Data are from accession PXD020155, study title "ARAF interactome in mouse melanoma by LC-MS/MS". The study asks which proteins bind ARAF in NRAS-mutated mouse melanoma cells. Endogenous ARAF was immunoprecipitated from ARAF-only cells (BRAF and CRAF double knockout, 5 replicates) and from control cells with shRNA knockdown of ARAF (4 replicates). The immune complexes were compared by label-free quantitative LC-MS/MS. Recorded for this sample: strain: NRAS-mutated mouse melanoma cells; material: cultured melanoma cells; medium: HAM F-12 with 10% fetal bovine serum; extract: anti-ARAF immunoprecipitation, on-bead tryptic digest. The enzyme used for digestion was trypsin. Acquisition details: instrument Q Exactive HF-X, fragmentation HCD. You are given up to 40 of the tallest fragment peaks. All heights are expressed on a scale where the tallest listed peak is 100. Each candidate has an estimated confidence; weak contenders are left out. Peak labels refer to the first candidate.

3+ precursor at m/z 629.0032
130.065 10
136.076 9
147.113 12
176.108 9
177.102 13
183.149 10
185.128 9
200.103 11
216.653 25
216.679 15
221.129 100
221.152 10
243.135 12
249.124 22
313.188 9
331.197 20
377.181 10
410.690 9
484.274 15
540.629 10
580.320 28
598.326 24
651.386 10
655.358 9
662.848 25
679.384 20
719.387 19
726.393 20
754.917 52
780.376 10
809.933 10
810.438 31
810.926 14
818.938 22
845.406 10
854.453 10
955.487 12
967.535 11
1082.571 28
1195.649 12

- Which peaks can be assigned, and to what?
  147.113 (y1), 655.358 (y5), 726.393 (y6), 854.453 (y7), 967.535 (y8), 484.274 (y8++), 1082.571 (y9), 1195.649 (y10), 598.326 (y10++), 662.848 (y11++), 719.387 (y12++), 754.917 (y13++), 818.938 (y14++), 249.124 (b2), 377.181 (b3), 809.933 (y14-H2O++), 810.438 (y14-NH3++), 221.129 (a2), 185.128 (int AL), 200.103 (int QA), 243.135 (int LE)

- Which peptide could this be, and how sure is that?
  TFQALEIDLQAQHSRK
Conf.: 99%

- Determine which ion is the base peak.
  m/z 221.129 = a2; the first 2 residues (TF), charge 1+, minus CO.

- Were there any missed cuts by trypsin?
  1: after R15.

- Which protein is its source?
  Keratin, type I cytoskeletal 23 (Krt23, Q99PS0), residues 293 to 308.

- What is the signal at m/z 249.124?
  That peak, m/z 249.124, is b2: the first 2 residues (TF), charge 1+.